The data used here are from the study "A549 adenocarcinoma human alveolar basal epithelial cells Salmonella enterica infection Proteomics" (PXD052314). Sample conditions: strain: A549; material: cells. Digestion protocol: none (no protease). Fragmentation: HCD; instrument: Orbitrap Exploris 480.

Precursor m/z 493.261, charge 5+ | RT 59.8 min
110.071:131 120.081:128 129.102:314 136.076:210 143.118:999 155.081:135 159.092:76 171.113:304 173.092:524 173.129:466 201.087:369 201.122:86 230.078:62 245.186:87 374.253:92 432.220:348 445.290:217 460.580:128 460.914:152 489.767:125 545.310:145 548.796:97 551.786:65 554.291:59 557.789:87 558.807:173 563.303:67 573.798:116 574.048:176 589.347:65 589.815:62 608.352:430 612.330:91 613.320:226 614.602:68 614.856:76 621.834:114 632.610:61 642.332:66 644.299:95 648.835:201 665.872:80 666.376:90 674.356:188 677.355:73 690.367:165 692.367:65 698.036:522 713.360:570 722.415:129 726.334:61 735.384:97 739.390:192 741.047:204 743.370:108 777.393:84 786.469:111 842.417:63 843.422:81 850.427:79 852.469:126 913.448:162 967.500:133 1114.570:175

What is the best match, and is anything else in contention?
AVAEAWARLDHKFDLMYAKRA
Probability correct: 0.99
Also possible: -

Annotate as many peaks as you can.
110.07 = imm H, 120.08 = imm F, 136.08 = imm Y, 143.12 = a2, 159.09 = imm W, 171.11 = b2, 173.09 = internal AE-CO, 201.09 = internal AE, 374.25 = y3, 445.29 = y4, 460.58 = y11+++, 460.91 = y11+++ iso1, 557.79 = y9++, 608.35 = y5, 612.33 = y15+++, 613.32 = y10-NH3++, 621.83 = y10++, 674.36 = y16+++, 690.37 = y11++, 698.04 = y17+++, 739.39 = y6, 741.05 = y18+++, 852.47 = y7, 967.50 = y8, 1114.57 = y9

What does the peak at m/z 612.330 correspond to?
The ion y15+++ accounts for m/z 612.330: the last 15 residues (ARLDHKFDLMYAKRA), charge 3+.